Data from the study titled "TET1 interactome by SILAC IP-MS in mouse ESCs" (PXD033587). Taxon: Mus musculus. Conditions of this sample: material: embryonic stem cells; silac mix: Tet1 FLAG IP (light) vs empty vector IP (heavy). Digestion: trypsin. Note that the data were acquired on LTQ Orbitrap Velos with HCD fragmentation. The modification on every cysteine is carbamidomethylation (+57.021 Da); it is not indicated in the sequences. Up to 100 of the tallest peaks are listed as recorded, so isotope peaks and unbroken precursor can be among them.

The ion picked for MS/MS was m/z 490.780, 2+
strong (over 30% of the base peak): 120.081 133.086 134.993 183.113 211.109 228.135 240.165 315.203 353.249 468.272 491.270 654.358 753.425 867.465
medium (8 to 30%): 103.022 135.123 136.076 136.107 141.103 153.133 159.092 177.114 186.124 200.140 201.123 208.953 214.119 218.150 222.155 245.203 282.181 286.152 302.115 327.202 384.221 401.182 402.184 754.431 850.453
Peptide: LNVWDLSK[+6.0201] 99%
Share of listed intensity explained: 63%
Bonds covered: 7 of 7
Observed mass: 979.545 Da
Matched peaks:
153.133,y1+ +K[+6.0201]
240.165,y2+ +S
353.249,y3+ +L
468.272,y4+ +D
654.358,y5+ +W
753.425,y6+ +V
867.465,y7+ +N
228.135,b2+ +LN
327.202,b3+ +V
135.123,y1-H2O+
136.107,y1-NH3+
222.155,y2-H2O+
211.109,b2-NH3+
200.140,a2+
183.113,internal LS-H2O
186.124,internal NV-CO
201.123,internal LS
214.119,internal NV
302.115,internal WD
401.182,internal VWD
159.092,imm(W)
754.431,y6+ M+1